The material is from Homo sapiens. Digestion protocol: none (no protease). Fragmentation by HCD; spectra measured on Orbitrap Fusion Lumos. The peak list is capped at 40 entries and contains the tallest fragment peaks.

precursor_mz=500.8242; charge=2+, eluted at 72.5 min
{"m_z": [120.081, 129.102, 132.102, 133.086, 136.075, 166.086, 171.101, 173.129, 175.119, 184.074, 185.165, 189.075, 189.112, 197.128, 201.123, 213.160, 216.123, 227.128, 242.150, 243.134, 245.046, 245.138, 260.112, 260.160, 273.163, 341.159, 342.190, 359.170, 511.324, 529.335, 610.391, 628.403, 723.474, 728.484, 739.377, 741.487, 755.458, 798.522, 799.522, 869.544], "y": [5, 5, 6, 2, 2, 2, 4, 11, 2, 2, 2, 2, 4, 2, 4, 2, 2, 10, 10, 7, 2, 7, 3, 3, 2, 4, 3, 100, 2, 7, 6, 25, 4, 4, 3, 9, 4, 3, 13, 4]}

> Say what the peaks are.
132.10 = y1 +L | 260.16 = y2 +Q | 529.34 = b5 | 628.40 = b6 +V | 741.49 = b7 +L | 869.54 = b8 +Q | 242.15 = y2-H2O | 243.13 = y2-NH3 | 511.32 = b5-H2O | 610.39 = b6-H2O | 723.47 = b7-H2O

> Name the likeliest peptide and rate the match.
KTISVVLQL
Confidence: firm, 99%

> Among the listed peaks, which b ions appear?
b5, b6, b7 and b8.

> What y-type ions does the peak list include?
y1 and y2.